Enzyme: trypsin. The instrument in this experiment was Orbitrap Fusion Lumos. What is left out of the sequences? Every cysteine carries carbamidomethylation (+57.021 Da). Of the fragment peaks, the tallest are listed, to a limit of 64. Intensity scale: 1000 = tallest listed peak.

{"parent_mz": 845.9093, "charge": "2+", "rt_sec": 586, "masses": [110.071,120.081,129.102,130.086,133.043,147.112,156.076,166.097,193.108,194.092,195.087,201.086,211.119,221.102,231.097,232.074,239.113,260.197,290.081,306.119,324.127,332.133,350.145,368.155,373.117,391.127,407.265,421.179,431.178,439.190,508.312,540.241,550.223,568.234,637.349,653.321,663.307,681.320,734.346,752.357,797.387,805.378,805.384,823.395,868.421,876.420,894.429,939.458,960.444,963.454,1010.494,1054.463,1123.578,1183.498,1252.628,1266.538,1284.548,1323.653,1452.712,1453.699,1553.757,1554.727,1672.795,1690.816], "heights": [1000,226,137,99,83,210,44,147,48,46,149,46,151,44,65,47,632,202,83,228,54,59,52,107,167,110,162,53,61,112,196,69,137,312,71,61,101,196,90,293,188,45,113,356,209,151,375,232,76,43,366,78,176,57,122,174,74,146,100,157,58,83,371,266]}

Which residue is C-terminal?
Lysine (K).

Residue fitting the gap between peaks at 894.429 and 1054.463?
That is a gap of 160.034, so it matches cysteine (C) with carbamidomethylation (residue mass 160.031).

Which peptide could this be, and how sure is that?
* HTEAEIAAACETFLK | 99%

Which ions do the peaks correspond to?
110.071 is imm H | 120.081 is imm F | 129.102 is y1-18 | 130.086 is y1-17 | 133.043 is imm C(cam) | 147.112 is y1 | 201.086 is internal EA | 211.119 is a2 | 221.102 is b2-18 | 231.097 is internal TE | 232.074 is internal AC | 239.113 is b2 | 260.197 is y2 | 290.081 is internal CE | 350.145 is b3-18 | 368.155 is b3 | 373.117 is internal CET-18 | 391.127 is internal CET | 407.265 is y3 | 421.179 is b4-18 | 431.178 is internal TEAE | 439.190 is b4 | 508.312 is y4 | 540.241 is a5 | 550.223 is b5-18 | 568.234 is b5 | 637.349 is y5 | 653.321 is y12-18^2 | 663.307 is b6-18 | 681.320 is b6 | 734.346 is b7-18 | 752.357 is b7 | 797.387 is y6 | 805.384 is b8-18 | 823.395 is b8 | 868.421 is y7 | 876.420 is b9-18 | 894.429 is b9 | 939.458 is y8 | 1010.494 is y9 | 1054.463 is b10 | 1123.578 is y10 | 1183.498 is b11 | 1252.628 is y11 | 1266.538 is b12-18 | 1284.548 is b12 | 1323.653 is y12 | 1452.712 is y13 | 1553.757 is y14 | 1690.816 is prec

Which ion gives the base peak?
The peak at m/z 110.071 is imm H: the immonium ion of histidine.

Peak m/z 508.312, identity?
Assignment for m/z 508.312: y4, i.e. the last 4 residues (TFLK), charge 1+.

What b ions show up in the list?
b2, b3, b4, b5, b6, b7, b8, b9, b10, b11 and b12.

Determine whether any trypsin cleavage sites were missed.
Count: 0.